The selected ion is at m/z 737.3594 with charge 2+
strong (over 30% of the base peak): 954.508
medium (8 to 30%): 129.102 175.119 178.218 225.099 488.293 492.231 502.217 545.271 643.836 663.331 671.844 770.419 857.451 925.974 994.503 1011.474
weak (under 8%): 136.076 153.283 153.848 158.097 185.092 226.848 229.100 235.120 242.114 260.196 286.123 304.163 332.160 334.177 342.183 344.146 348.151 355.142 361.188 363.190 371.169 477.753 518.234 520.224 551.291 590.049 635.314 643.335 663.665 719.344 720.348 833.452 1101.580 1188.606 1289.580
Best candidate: MGPSFPSPKPGSER [high]
Mods: none; Theoretical neutral mass: 1472.7082 Da; Share of listed intensity explained: 57%; Bond coverage: 10 of 13; Protein: Nectin-2 (NECTIN2, Q92692); Residues: 89-102; Taxon: Homo sapiens
Annotation:
ion	m/z
y1 +R	175.119
y2 +E	304.163
y5 +PGS	545.271
y7 +PK	770.419
y8 +S	857.451
y9 +P	954.508
y9 2+	477.753
y10 +F	1101.580
y10 2+	551.291
y11 +S	1188.606
y12 2+ +P	643.335
y13 2+ +G	671.844
b3 +MGP	286.123
b5 +SF	520.224
y13-NH3 2+	663.331
b4-H2O	355.142
b5-H2O	502.217
a5	492.231
int PS	185.092
int GPS	242.114
int PSF	332.160
y12 2+ isotope	643.836
Apparently also in the isolation window: SVFMSSTTSASGTGR (2+), giving b3 334.177, y7 635.314, y11 1011.474, y13 1289.580

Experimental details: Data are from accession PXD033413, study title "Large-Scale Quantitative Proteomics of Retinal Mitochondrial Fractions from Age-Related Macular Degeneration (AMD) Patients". Derived from Homo sapiens. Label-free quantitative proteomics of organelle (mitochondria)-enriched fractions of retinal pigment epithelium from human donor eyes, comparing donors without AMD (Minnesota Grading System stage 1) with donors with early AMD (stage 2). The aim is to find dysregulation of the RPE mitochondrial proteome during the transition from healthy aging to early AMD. The sample: material: retinal pigment epithelium, organelle-enriched fraction; clinical group: early AMD (Minnesota Grading System stage 2). The digestion used trypsin. Recorded on Orbitrap Fusion Lumos.